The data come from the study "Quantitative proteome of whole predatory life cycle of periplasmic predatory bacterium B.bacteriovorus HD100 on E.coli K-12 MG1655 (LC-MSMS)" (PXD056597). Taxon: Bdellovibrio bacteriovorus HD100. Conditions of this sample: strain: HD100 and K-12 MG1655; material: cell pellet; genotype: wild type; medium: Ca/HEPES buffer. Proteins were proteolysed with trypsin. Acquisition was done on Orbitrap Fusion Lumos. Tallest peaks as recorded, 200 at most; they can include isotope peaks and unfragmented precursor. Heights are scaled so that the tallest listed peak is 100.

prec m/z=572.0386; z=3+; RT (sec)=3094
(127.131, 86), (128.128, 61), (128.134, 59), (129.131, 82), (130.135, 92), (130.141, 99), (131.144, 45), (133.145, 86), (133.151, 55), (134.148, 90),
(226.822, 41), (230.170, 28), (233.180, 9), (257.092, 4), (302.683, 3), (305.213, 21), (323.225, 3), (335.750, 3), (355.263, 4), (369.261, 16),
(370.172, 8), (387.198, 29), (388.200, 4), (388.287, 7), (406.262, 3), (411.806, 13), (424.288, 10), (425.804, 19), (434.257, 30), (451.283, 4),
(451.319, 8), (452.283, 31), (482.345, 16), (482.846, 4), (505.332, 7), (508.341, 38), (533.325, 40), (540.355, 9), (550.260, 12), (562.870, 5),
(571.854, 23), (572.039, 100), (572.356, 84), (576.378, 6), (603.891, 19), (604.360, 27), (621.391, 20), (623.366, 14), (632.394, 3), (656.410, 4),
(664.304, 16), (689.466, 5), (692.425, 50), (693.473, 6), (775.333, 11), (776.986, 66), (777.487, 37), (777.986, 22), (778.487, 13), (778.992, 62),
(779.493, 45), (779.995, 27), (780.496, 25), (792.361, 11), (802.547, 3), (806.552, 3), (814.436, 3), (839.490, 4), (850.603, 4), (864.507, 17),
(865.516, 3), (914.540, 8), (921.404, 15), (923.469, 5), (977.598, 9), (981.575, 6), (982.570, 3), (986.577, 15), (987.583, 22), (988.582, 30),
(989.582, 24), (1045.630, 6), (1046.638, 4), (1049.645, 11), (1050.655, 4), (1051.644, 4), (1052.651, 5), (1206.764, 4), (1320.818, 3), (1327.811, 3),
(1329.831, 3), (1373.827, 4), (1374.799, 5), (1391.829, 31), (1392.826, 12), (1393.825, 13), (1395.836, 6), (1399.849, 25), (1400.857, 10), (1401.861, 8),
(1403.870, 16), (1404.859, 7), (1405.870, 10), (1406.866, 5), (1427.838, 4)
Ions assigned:
451.319: y1+
508.341: y2+
623.366: y3+
864.507: y5+
977.598: y6+
369.261: b1++
850.603: b2+
425.804: b2++
482.345: b3++
1206.764: b5+
603.891: b5++
632.394: b6++
572.039: precursor+++
305.213: whole tag
127.131: tag reporter
128.128: tag reporter
128.134: tag reporter
129.131: tag reporter
130.135: tag reporter
130.141: tag reporter
131.144: tag reporter
133.145: tag reporter
133.151: tag reporter
134.148: tag reporter
482.846: b3++ isotope
865.516: y5+ isotope
Suggested sequence: [+304.2071]-K[+304.2071]ILQDGK[+304.2071] - 98%
Chemical formula: C59[13C]21H139N13[15N]6O20; Precursor error: -1.8 ppm; Explained intensity: 46%; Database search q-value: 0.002; Source protein: Uncharacterized protein (Bd2092, Q6MLC1); Position in protein: 217-223; Species: Bdellovibrio bacteriovorus